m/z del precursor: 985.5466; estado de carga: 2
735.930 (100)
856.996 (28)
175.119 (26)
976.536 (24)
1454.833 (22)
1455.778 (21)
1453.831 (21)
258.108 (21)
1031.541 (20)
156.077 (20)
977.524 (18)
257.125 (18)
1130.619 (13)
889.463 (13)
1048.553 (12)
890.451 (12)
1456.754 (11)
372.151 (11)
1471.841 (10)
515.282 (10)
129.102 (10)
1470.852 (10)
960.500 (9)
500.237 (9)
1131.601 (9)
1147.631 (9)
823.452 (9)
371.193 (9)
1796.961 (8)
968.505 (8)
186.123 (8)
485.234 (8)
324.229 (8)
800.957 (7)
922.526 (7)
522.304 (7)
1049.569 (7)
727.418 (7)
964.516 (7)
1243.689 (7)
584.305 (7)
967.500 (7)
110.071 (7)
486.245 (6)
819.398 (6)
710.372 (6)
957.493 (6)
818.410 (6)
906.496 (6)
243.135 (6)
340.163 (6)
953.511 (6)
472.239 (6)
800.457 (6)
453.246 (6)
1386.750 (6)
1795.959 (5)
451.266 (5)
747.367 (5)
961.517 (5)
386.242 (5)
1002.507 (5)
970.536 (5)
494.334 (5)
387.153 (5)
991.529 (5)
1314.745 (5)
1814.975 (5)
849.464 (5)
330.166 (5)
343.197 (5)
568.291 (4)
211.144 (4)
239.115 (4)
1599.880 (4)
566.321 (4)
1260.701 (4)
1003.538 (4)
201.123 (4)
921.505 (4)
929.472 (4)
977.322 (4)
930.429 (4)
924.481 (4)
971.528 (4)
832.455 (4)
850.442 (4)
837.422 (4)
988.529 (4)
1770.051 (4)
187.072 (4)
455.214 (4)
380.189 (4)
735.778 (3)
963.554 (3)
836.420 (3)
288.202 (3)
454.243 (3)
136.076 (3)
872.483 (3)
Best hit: AGELEPLLVAAGGGGRAYLR - firm, 99%
PTMs: none
Chemical formula: C87H144N26O26
Calculated mass: 1969.0745 Da
Precursor error: +2.1 ppm
Share of listed intensity explained: 60%
Bonds covered: 14 of 19
Neutral mass: 1969.079 Da
Stretches of unproven order: A1-G2, P6-L7, G13-R16
Fragment assignments:
y15^2 735.930
y17^2 856.996
y1 175.119
p-H2O^2 976.536
y15-NH3 M+1 1454.833
y15-NH3 1453.831
b3 258.108
y11-NH3 1031.541
y10 977.524
int. AAGG 257.125
y12-NH3 1130.619
y9-NH3 889.463
y11 1048.553
y15 1470.852
y10-NH3 960.500
b5 500.237
y12 1147.631
b8 823.452
b4 371.193
b19 M+1 1796.961
int. PLL 324.229
y16^2 M+1 800.957
b9 922.526
y4 522.304
y15-NH3^2 727.418
y13-NH3 1243.689
b7 710.372
y9 906.496
int. EL 243.135
a5 472.239
y16^2 800.457
b19 1795.959
y3 451.266
int. PLLVA 494.334
y8 849.464
a4 343.197
int. PL 211.144
y16 1599.880
y13 1260.701
y18^2 921.505
y8-NH3 832.455
int. GE 187.072
y2 288.202
imm Y 136.076

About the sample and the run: The sample: run type: standard. Which fragmentation method? HCD. Sample: chemically synthesised peptides.